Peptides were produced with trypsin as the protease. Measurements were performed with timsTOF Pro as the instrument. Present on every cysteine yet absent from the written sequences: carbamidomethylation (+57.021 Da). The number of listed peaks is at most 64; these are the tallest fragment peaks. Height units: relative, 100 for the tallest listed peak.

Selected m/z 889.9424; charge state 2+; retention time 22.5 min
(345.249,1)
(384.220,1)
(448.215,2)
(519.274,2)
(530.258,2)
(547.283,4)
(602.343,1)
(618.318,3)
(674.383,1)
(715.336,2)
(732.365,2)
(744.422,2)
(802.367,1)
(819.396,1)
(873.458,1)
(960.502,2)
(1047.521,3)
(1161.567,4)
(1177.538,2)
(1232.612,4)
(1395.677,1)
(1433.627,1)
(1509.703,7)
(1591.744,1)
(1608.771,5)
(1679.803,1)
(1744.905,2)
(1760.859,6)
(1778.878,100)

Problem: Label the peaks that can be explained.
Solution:
345.249,y3 +VVK
602.343,y5 +EQ
744.422,y7 +AA
873.458,y8 +E
960.502,y9 +S
1047.521,y10 +S
1161.567,y11 +N
1232.612,y12 +A
1395.677,y13 +Y
1509.703,y14 +N
1608.771,y15 +V
1679.803,y16 +A
384.220,b4
547.283,b5 +Y
618.318,b6 +A
732.365,b7 +N
819.396,b8 +S
1177.538,b12
1591.744,y15-17
530.258,b5-17
715.336,b7-17
802.367,b8-17
1778.878,p
448.215,internal-AVNY

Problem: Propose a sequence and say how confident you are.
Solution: VAVNYANSSEAAEQVVK [high]

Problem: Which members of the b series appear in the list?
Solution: b4, b5, b6, b7, b8 and b12.

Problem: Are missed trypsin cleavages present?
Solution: It has none.